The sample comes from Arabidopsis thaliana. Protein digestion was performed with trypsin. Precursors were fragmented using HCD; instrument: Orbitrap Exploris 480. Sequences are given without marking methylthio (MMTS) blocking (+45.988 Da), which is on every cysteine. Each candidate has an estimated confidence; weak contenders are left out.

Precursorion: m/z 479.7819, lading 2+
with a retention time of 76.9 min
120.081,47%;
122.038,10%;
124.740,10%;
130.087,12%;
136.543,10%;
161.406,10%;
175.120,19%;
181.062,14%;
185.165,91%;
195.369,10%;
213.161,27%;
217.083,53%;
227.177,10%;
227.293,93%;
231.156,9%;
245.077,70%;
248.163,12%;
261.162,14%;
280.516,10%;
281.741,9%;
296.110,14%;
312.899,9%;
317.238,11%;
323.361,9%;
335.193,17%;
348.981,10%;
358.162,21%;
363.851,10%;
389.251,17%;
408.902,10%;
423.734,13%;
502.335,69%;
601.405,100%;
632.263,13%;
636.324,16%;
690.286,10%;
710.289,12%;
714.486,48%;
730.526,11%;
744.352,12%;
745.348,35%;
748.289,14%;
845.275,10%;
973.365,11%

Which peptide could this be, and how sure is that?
{"DEIVLTLR": "almost certain"}

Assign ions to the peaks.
[(175.120, "y1"), (389.251, "y3"), (502.335, "y4"), (601.405, "y5"), (714.486, "y6"), (245.077, "b2"), (358.162, "b3"), (217.083, "a2")]

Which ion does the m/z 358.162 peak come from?
The peak at m/z 358.162 is assigned to b3, which represents the first 3 residues (DEI), charge 1+.

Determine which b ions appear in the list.
b2 and b3.

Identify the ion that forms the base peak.
It is y5 at m/z 601.405: the last 5 residues (VLTLR), charge 1+.

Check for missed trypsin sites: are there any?
No missed cleavages.